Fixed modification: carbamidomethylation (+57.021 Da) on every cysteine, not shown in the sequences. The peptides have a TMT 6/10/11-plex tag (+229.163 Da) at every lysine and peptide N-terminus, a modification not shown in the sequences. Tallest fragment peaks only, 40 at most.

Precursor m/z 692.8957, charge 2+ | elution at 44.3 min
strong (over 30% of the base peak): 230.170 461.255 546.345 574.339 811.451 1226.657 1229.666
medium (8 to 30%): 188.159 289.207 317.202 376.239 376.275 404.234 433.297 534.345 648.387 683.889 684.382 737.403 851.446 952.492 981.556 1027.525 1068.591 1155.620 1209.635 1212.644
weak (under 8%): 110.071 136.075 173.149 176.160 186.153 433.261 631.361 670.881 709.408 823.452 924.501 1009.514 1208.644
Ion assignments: 230.170 tag ion, 574.339 b(4), 461.255 b(3), 811.451 y(5), 546.345 a(4), 851.446 b(6), 433.297 y(2), 648.387 y(4), 534.345 y(3), 737.403 b(5), 317.202 b(1), 1068.591 y(8), 376.275 y(1), 404.234 b(2), 981.556 y(7), 289.207 a(1), 683.889 precursor-H2O++, 684.382 precursor-NH3++, 952.492 b(7), 376.239 a(2), 709.408 a(5), 1009.514 b(8), 823.452 a(6), 631.361 y(4)-NH3, 136.075 imm(Y), 433.261 a(3), 924.501 a(7)
Top candidate: SSGIYNTGK (99%)
PTMs: only the fixed ones
Chemical formula: C55[13C]8H103N13[15N]2O19
Matched intensity: 76%
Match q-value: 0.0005
Protein's organism: Drosophila melanogaster
Neutral mass: 1383.777 Da

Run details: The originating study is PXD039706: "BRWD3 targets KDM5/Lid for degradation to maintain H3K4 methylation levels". Organism: Drosophila melanogaster. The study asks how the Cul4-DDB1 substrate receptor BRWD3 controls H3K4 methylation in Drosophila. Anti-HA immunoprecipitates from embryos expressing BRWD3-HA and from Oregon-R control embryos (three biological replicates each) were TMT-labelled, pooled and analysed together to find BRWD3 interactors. Experimental condition: material: embryos; time: 18-24 h after egg laying; extract: anti-HA immunoprecipitation; mixed conditions: BRWD3-HA IP and Oregon-R control IP, 3 replicates each. Cleaved with trypsin. How were the spectra acquired? On Orbitrap Fusion, using HCD.